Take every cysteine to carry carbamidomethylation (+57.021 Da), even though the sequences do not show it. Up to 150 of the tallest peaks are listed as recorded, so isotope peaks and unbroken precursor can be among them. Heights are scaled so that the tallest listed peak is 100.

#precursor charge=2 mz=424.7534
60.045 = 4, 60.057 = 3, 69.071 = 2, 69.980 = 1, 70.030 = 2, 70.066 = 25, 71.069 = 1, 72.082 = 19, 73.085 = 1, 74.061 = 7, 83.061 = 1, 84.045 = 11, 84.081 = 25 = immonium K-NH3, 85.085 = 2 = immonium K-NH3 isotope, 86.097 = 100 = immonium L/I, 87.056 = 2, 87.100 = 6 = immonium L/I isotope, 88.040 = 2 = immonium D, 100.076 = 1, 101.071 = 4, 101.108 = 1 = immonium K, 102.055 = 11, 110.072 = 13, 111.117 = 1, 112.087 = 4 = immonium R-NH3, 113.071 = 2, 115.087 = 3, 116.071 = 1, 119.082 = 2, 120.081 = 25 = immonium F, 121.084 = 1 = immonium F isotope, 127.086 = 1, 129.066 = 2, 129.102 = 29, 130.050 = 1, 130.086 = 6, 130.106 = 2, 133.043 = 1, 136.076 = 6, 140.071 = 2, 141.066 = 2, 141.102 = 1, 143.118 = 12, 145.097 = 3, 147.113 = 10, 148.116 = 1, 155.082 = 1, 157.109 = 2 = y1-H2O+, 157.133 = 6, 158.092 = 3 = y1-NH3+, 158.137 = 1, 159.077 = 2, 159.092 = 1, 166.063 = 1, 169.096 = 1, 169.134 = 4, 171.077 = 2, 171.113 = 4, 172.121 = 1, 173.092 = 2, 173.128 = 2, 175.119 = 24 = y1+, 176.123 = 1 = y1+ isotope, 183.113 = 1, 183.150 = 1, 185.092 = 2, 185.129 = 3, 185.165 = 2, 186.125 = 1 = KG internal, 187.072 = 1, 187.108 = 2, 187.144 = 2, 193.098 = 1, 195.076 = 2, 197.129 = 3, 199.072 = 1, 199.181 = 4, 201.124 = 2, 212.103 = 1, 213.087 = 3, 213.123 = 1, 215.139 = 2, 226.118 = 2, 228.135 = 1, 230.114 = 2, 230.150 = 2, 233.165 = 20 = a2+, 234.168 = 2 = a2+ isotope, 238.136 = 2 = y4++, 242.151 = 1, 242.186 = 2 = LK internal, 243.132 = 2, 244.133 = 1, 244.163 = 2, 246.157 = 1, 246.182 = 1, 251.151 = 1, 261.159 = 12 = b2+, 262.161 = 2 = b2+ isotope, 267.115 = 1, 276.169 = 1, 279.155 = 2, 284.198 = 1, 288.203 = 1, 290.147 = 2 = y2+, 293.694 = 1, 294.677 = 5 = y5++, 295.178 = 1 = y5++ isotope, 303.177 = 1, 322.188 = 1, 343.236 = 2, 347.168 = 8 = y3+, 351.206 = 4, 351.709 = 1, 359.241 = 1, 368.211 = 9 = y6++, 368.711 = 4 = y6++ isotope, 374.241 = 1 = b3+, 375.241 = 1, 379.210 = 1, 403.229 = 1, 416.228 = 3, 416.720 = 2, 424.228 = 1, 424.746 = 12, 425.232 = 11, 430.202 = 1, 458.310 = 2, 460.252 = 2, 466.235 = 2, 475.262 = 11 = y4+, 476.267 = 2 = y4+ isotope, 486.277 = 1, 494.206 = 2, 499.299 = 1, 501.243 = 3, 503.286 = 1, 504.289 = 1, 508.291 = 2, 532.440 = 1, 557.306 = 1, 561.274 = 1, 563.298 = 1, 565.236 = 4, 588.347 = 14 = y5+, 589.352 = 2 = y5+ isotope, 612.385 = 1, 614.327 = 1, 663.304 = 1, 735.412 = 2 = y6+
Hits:
* LFLKGDR [0.99]
Calculated mass: 847.4916 Da
Precursor mass error: +0.8 ppm
Share of listed intensity explained: 46%
Precursor neutral mass: 847.492 Da
Residues whose order the peaks leave open: none

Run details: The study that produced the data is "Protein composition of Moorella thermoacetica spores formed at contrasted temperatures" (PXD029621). Material from Moorella thermoacetica ATCC 39073 was analysed. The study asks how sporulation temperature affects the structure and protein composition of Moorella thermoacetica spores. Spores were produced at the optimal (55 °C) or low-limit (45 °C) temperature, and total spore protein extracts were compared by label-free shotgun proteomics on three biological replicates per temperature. Experimental condition: strain: ATCC 39073; material: spores; treatment: sporulation at 55 °C; medium: meat liver agar; extract: total spore protein extract. Cleavage enzyme: trypsin. Acquisition details: instrument Exactive Plus, fragmentation HCD.